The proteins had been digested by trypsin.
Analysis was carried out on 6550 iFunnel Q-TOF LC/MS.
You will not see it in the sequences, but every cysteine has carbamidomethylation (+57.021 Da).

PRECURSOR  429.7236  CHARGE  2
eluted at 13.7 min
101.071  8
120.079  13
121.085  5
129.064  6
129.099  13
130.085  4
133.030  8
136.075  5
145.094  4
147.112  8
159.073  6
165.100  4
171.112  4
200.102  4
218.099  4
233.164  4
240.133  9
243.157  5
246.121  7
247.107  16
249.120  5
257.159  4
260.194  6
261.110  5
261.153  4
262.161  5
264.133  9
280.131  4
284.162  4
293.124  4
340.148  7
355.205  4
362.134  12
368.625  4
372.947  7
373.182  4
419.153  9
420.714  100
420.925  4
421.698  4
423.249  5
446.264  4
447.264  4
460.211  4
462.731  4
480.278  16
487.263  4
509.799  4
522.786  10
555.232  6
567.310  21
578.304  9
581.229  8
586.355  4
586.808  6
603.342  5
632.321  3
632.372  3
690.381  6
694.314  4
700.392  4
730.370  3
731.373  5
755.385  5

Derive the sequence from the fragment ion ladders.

Precursor m/z 429.7236 at 2+ works out to 857.433 Da neutral mass.

y ladder, starting at 19.018 for water plus a proton, read from the C-terminus:
y1 147.112: +128.094 = K
y2 260.194: +113.082 = L/I
y4 480.278: +220.084 = possibly G + Y (order not shown)
y5 567.310: +87.032 = S
y6 730.370: +163.060 = Y
Intact peptide (MH+) less the final y ion: 128.07 = Q

From these steps alone: QYS[220.084 Da]LK. Leu and Ile weigh the same, so both are written L.

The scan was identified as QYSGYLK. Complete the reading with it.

Gap 220.084 -> GY (220.085)
Calculated mass 857.428 Da; observed 857.433 Da.

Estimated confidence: confident
Annotation:
  147.11 y1
  260.19 y2
  480.28 y4
  567.31 y5
  284.16 y5(2+)
  730.37 y6
  130.09 y1-17
  362.13 b3-17
  419.15 b4-17
  581.23 b5-18
  694.31 b6-18
  101.07 a1
  264.13 a2
  420.71 parent-18(2+)
  136.08 immonium Y